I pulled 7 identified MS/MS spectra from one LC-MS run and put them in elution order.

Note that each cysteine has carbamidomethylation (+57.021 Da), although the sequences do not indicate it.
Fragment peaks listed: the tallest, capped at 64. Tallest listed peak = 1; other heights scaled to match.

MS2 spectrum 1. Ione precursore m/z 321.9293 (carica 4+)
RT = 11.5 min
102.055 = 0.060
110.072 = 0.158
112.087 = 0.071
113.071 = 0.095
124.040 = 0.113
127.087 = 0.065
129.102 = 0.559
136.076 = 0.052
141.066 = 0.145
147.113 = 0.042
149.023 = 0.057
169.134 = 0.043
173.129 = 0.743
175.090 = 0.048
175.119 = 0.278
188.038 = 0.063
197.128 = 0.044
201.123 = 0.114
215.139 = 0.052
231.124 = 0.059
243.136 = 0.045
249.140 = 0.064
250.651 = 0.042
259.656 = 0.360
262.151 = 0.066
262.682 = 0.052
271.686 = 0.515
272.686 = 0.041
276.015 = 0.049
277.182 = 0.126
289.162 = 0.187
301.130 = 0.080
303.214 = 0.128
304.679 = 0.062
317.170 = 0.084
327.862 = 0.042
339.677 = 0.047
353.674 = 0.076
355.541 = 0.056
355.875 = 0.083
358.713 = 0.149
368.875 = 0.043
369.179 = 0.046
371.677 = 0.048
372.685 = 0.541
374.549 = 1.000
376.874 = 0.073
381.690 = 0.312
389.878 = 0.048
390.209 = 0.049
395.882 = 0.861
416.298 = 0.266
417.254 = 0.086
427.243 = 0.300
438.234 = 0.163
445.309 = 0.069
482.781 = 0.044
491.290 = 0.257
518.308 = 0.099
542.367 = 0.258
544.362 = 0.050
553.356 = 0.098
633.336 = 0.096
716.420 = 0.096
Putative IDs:
- VGM[+15.9949]KHYHLKR - secure, 99%
PTMs: oxidation on M3; Chemical formula: C57H93N19O13S; Backbone bonds with an ion: 9 of 9; Protein match: Large ribosomal subunit protein uL15 (RPL27A, P46776); Position in protein: 56-65; Neutral mass: 1283.688 Da
Peaks accounted for: 110.072: imm(H); 112.087: imm(R-NH3); 129.102: a2; 136.076: imm(Y); 175.119: y1; 277.182: y4 2+; 303.214: y2; 327.862: y7 3+; 358.713: y5 2+; 376.874: y8 3+; 395.882: y9 3+; 416.298: y3; 427.243: y6 2+; 482.781: y7-NH3 2+; 491.290: y7 2+; 553.356: y4; 716.420: y5

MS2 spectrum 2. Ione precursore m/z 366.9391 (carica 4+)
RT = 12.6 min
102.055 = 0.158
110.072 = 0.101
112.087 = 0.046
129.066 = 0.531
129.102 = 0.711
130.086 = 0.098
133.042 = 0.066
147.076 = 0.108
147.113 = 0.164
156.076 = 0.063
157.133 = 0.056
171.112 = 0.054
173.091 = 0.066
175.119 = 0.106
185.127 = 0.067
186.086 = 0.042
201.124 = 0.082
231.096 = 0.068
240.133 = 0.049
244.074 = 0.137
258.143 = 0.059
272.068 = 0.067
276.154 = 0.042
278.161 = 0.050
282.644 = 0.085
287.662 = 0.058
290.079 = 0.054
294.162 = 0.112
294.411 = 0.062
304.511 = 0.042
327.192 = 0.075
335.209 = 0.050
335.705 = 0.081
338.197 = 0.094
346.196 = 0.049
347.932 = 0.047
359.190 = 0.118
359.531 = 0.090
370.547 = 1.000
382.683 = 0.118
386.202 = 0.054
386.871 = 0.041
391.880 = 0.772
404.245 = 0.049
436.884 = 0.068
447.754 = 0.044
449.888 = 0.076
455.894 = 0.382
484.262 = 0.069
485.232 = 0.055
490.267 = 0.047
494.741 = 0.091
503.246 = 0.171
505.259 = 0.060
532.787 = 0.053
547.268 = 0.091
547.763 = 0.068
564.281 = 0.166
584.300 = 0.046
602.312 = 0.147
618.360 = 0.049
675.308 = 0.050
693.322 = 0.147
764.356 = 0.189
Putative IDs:
- VGSKTEVAECKEK - secure, 99%
PTMs: only the fixed ones; Chemical formula: C60H105N17O23S; Backbone bonds with an ion: 10 of 12; Protein match: General transcription factor 3C polypeptide 4 (GTF3C4, Q9UKN8); Position in protein: 120-132; Neutral mass: 1463.727 Da
Peaks accounted for: 102.055: imm(E); 129.102: a2; 130.086: y1-NH3; 133.042: imm(C(cam)); 147.113: y1; 258.143: y2-H2O; 276.154: y2; 282.644: y4 2+; 359.190: int(KTE); 382.683: y6 2+; 404.245: y3; 436.884: y11 3+; 455.894: y12 3+; 547.268: y9 2+; 564.281: y4; 584.300: b6-H2O; 602.312: b6; 675.308: y5-H2O; 693.322: y5; 764.356: y6

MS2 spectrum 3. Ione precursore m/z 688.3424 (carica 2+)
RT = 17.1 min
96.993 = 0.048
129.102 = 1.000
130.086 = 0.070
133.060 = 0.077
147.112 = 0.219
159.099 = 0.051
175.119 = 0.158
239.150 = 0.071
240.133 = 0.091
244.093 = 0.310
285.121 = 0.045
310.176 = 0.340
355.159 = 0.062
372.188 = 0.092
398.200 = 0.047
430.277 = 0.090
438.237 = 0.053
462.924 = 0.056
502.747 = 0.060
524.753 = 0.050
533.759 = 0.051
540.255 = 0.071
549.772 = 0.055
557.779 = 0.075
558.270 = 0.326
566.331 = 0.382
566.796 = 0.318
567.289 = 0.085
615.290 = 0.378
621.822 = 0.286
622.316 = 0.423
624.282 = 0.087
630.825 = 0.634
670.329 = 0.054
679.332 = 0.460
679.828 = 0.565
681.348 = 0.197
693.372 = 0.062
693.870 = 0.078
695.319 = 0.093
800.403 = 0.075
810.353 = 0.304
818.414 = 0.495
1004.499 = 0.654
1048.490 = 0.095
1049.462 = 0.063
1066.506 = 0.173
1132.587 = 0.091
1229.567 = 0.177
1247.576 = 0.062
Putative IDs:
- DQKWHDKQYK - secure, 99%
PTMs: none; Chemical formula: C62H90N18O18; Backbone bonds with an ion: 9 of 9; Protein match: Small ribosomal subunit protein uS12 (RPS23, P62266); Position in protein: 19-28; Neutral mass: 1374.670 Da
Peaks accounted for: 129.102: y1-H2O; 130.086: y1-NH3; 147.112: y1; 244.093: b2; 310.176: y2; 355.159: b3-NH3; 372.188: b3; 438.237: y3; 502.747: y7 2+; 524.753: b8-H2O 2+; 533.759: b8 2+; 540.255: b4-H2O; 558.270: b4; 566.331: y4; 566.796: y8 2+; 615.290: b9 2+; 621.822: y9-H2O 2+; 622.316: y9-NH3 2+; 630.825: y9 2+; 679.332: prec-H2O 2+; 679.828: prec-NH3 2+; 681.348: y5; 695.319: b5; 800.403: y6-H2O; 810.353: b6; 818.414: y6; 1004.499: y7; 1048.490: b8-H2O; 1049.462: b8-NH3; 1066.506: b8; 1132.587: y8; 1229.567: b9

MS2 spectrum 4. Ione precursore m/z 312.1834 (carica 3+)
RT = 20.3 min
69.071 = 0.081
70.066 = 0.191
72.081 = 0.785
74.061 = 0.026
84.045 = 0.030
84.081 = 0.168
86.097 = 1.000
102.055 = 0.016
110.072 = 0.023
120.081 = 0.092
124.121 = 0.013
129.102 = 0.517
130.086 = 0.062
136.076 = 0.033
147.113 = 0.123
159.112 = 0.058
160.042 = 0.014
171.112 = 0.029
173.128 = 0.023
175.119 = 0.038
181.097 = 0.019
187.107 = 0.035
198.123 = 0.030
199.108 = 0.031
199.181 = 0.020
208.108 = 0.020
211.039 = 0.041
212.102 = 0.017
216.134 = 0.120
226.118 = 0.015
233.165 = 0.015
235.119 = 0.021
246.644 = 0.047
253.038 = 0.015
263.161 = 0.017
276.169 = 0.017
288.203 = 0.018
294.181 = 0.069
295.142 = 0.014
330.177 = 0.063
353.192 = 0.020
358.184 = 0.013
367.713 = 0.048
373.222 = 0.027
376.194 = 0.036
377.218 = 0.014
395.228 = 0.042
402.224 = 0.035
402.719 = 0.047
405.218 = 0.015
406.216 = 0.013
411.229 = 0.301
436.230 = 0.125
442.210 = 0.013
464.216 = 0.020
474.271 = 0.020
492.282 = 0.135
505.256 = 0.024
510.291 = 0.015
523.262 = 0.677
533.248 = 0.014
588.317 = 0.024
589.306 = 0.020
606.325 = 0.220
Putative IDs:
- ISKNPTFK - secure, 99%
PTMs: none; Chemical formula: C43H71N11O12; Backbone bonds with an ion: 7 of 7; Protein match: Cell growth-regulating nucleolar protein (LYAR, Q9NX58); Position in protein: 362-369; Neutral mass: 933.528 Da
Peaks accounted for: 70.066: imm(P); 74.061: y1 2+; 84.081: imm(K-NH3); 86.097: imm(L/I); 120.081: imm(F); 129.102: y1-H2O; 130.086: y1-NH3; 147.113: y1; 171.112: int(PT-CO); 173.128: a2; 181.097: int(PT-H2O); 198.123: int(SK-H2O); 199.108: int(PT); 212.102: int(NP); 216.134: int(SK); 246.644: y4 2+; 276.169: y2-H2O; 294.181: y2; 330.177: int(SKN); 367.713: y6 2+; 377.218: y3-H2O; 395.228: y3; 402.224: y7-H2O 2+; 402.719: y7-NH3 2+; 411.229: y7 2+; 474.271: y4-H2O; 492.282: y4; 588.317: y5-H2O; 606.325: y5

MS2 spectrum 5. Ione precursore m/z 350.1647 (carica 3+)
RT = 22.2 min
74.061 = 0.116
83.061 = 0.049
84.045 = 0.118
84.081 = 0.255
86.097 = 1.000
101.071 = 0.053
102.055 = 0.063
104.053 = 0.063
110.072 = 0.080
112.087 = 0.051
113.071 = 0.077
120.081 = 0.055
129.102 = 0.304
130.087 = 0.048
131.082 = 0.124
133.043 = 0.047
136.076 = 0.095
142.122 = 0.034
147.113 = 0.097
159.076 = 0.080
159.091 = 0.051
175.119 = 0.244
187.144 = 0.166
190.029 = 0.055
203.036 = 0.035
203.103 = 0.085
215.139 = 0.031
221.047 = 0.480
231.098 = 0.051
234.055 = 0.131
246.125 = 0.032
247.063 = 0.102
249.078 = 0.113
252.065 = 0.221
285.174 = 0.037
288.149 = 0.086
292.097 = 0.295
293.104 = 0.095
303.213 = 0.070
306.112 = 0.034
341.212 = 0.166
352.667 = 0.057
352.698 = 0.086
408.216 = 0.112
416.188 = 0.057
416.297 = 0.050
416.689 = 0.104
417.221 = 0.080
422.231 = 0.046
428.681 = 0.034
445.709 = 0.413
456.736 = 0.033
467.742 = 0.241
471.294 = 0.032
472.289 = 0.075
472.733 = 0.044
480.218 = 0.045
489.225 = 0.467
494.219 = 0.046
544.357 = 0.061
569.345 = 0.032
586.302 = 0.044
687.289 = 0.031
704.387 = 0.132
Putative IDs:
- ASWEERDR - secure, 98%
PTMs: none; Chemical formula: C43H65N15O16; Backbone bonds with an ion: 5 of 7; Protein match: Small ribosomal subunit protein mS22 (MRPS22, P82650); Position in protein: 184-191; Neutral mass: 1047.472 Da
Peaks accounted for: 84.045: imm(E-H2O); 102.055: imm(E); 112.087: imm(R-NH3); 131.082: a2; 159.076: b2; 159.091: imm(W); 175.119: y1; 288.149: y4 2+; 352.667: y5 2+; 428.681: b7-H2O 2+; 445.709: y6 2+; 480.218: y7-H2O 2+; 489.225: y7 2+

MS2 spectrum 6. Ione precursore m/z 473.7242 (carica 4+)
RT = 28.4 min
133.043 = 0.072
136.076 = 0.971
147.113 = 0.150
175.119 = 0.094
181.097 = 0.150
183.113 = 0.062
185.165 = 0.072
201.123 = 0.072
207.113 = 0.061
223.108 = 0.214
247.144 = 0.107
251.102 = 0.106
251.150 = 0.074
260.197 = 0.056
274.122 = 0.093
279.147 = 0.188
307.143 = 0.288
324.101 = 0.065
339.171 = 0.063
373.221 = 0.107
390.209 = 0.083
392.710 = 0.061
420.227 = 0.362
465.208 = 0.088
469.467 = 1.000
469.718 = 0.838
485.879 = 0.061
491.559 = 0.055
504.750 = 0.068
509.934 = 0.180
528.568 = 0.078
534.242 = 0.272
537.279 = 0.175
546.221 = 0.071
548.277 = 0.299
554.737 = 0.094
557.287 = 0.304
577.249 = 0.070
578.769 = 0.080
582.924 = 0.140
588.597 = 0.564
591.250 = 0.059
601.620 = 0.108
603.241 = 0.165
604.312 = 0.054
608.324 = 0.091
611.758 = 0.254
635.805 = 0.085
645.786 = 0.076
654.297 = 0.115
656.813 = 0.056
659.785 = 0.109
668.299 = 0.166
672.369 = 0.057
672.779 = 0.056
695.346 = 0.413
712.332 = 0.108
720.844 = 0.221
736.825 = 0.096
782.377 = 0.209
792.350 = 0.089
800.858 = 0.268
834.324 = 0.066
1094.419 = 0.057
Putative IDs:
- KYCQRPCDNLHLCK - secure, 99%
PTMs: only the fixed ones; Chemical formula: C78H126N26O23S3; Backbone bonds with an ion: 11 of 13; Protein match: Zinc finger CCCH-type antiviral protein 1 (ZC3HAV1, Q7Z2W4); Position in protein: 76-89; Neutral mass: 1890.868 Da
Peaks accounted for: 133.043: imm(C(cam)); 136.076: imm(Y); 147.113: y1; 251.150: int(LH); 274.122: int(LC); 279.147: y4 2+; 307.143: y2; 324.101: int(YC); 392.710: y6 2+; 420.227: y3; 469.467: prec-NH3 4+; 469.718: prec-NH3 4+ isotope; 491.559: b11 3+; 534.242: y12 3+; 546.221: b8-NH3 2+; 554.737: b8 2+; 557.287: y4; 578.769: y9 2+; 588.597: y13 3+; 603.241: b9-NH3 2+; 611.758: b9 2+; 656.813: y10 2+; 659.785: b10-NH3 2+; 668.299: b10 2+; 712.332: y11-NH3 2+; 720.844: y11 2+; 736.825: b11 2+; 792.350: y12-NH3 2+; 800.858: y12 2+

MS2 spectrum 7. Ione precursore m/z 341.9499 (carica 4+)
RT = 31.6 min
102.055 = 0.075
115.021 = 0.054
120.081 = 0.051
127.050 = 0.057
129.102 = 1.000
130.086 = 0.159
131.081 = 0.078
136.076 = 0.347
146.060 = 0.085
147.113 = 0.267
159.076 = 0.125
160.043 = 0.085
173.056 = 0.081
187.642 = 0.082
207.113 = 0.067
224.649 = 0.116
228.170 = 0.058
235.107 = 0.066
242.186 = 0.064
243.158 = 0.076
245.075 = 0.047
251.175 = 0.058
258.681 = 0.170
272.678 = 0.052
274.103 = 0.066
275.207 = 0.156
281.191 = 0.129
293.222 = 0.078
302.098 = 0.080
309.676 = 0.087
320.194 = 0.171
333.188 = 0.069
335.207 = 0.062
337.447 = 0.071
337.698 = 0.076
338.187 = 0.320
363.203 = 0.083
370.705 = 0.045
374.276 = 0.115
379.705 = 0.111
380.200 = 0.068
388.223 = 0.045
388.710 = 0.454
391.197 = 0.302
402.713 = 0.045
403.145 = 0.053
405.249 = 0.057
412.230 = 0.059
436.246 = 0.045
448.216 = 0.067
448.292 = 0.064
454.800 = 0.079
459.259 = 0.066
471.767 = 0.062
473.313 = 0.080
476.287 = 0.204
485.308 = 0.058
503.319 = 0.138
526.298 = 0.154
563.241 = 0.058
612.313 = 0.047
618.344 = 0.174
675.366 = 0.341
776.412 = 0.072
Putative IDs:
- LKYALTGDEVKK - secure, 99%
PTMs: none; Chemical formula: C62H105N15O19; Backbone bonds with an ion: 10 of 11; Neutral mass: 1363.770 Da
Peaks accounted for: 102.055: imm(E); 129.102: y1-H2O; 130.086: y1-NH3; 131.081: int(TG-CO); 136.076: imm(Y); 147.113: y1; 159.076: int(TG); 173.056: int(GD); 187.642: y3 2+; 207.113: int(YA-CO); 228.170: int(VK); 235.107: int(YA); 242.186: b2; 243.158: y4-H2O 2+; 245.075: int(DE); 274.103: int(TGD); 275.207: y2; 302.098: int(GDE); 309.676: y5 2+; 337.447: prec-H2O 4+; 337.698: prec-H2O 4+ isotope; 338.187: y6 2+; 363.203: int(KYA); 374.276: y3; 379.705: y7-H2O 2+; 380.200: y7-NH3 2+; 388.223: b3-NH3; 388.710: y7 2+; 403.145: int(TGDE); 405.249: b3; 436.246: y8-H2O 2+; 448.292: a4; 459.259: b4-NH3; 471.767: y9-H2O 2+; 476.287: b4; 485.308: y4-H2O; 503.319: y4; 618.344: y5; 675.366: y6; 776.412: y7

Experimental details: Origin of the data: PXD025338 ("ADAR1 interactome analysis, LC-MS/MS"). Taxonomy: Homo sapiens. Sample details: strain: HEK-293T; material: cells. Protease for the digest: trypsin. Mass spectrometer Q Exactive, fragmentation HCD.